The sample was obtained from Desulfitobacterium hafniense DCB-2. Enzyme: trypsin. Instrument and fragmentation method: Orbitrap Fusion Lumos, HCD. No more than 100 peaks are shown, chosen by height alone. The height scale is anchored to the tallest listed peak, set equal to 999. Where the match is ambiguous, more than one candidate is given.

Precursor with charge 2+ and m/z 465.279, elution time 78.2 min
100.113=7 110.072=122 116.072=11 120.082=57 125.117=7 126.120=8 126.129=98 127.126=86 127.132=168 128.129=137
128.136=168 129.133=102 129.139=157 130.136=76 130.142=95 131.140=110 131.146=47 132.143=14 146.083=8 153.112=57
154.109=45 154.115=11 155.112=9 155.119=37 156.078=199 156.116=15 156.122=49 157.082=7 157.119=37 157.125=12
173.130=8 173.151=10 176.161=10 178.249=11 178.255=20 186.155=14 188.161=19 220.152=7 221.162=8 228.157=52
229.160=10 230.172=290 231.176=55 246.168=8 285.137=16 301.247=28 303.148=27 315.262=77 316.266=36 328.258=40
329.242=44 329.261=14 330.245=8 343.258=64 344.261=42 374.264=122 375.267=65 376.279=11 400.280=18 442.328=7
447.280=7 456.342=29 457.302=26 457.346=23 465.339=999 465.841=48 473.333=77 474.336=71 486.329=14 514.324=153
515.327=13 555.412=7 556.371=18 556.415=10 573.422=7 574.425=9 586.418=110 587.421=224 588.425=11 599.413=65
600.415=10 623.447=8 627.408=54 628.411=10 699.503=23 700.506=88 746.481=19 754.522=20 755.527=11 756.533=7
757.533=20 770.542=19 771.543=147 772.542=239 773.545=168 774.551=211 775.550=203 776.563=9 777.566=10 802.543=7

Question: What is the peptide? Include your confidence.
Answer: [TMT6plex]-VAGGIFH (secure, 98%)

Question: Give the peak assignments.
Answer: 156.078 [y1], 303.148 [y2], 329.242 [b1], 400.280 [b2], 457.302 [b3], 514.324 [b4], 627.408 [b5], 285.137 [y2-H2O], 301.247 [a1], 486.329 [a4], 599.413 [a5], 110.072 [imm(H)], 120.082 [imm(F)], 230.172 [intact tag], 126.120 [tag reporter], 126.129 [tag reporter], 127.126 [tag reporter], 127.132 [tag reporter], 128.129 [tag reporter], 128.136 [tag reporter], 129.133 [tag reporter], 129.139 [tag reporter], 130.136 [tag reporter], 130.142 [tag reporter], 131.140 [tag reporter], 131.146 [tag reporter], 132.143 [tag reporter iso1], 157.082 [y1 iso1], 231.176 [intact tag iso1], 330.245 [b1 iso1], 515.327 [b4 iso1], 600.415 [a5 iso1], 628.411 [b5 iso1]

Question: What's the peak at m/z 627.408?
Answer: The peak at m/z 627.408 is the ion b5, which here means the first 5 residues (VAGGI), charge 1+.

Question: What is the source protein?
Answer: Cobalt-precorrin-5B C(1)-methyltransferase (cbiD, Q24Q31), residues 270 to 276.

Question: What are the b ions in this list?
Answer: b1, b2, b3, b4 and b5.

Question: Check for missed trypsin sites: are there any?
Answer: Zero.